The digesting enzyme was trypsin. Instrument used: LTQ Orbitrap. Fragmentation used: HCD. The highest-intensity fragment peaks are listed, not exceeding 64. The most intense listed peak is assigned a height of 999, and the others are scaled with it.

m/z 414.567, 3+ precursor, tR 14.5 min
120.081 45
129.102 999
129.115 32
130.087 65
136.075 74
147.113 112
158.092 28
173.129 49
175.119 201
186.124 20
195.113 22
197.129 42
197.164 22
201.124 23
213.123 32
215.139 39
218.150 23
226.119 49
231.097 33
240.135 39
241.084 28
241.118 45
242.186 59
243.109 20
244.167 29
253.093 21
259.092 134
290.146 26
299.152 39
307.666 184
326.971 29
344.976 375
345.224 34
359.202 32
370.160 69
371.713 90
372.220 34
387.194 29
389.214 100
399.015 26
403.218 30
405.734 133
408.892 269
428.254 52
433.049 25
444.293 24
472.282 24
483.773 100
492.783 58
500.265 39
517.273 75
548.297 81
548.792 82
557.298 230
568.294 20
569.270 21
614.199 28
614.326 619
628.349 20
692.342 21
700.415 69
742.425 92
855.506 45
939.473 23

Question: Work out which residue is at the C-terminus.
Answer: R, arginine.

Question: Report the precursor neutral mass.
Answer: 1240.679 Da, the result of (m/z minus 1.00728) times 3.

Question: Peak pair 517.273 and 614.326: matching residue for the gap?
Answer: That is a gap of 97.053, so it matches proline (P) (residue mass 97.053).

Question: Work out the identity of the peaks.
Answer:
  129.115 imm(R)
  158.092 y_1-NH3
  175.119 y_1
  195.113 y_3(2+)
  226.119 internal-PQ
  231.097 internal-EQ[+0.9840]-CO
  240.135 b_2-H2O
  241.084 internal-EQ[+0.9840]-H2O
  241.118 b_2-NH3
  242.186 internal-IK
  259.092 internal-EQ[+0.9840]
  290.146 y_2
  299.152 y_5-NH3(2+)
  307.666 y_5(2+)
  370.160 b_3-NH3
  371.713 y_6(2+)
  389.214 y_3
  408.892 parent-NH3(3+)
  428.254 y_7(2+)
  483.773 y_8-H2O(2+)
  492.783 y_8(2+)
  517.273 y_4
  548.297 y_9-H2O(2+)
  548.792 y_9-NH3(2+)
  557.298 y_9(2+)
  614.326 y_5
  742.425 y_6
  855.506 y_7

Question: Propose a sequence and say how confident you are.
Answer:
- KEQ[+0.9840]IKPQVDR, 0.99

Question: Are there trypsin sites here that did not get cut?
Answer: 1, on the C-terminal side of K1.